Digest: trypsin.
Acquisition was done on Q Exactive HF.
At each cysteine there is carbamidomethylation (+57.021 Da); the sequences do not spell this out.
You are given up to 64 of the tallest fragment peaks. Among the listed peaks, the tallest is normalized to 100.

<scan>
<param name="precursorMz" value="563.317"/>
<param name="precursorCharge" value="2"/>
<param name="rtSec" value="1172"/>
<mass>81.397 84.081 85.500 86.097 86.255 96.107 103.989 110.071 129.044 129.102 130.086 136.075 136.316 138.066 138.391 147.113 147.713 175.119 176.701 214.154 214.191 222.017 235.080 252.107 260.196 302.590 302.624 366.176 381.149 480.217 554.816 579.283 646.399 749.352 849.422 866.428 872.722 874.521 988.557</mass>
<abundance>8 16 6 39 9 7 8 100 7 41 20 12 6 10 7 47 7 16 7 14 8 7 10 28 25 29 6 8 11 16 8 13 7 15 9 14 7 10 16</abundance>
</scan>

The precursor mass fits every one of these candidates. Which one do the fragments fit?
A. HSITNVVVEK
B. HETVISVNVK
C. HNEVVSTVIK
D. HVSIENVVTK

C. Series b and y, matched ions: 2 for A, 2 for B, 9 for C and 2 for D.

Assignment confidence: confident
Peak assignments:
immonium K-NH3: 84.081
immonium L/I: 86.097
immonium H: 110.071
y1-H2O: 129.102
y1-NH3: 130.086
y1: 147.113
b2-NH3: 235.080
b2: 252.107
y2: 260.196
b3: 381.149
b4: 480.217
b5: 579.283
y6: 646.399
b7-H2O: 749.352
b8-NH3: 849.422
b8: 866.428
y8: 874.521
y9: 988.557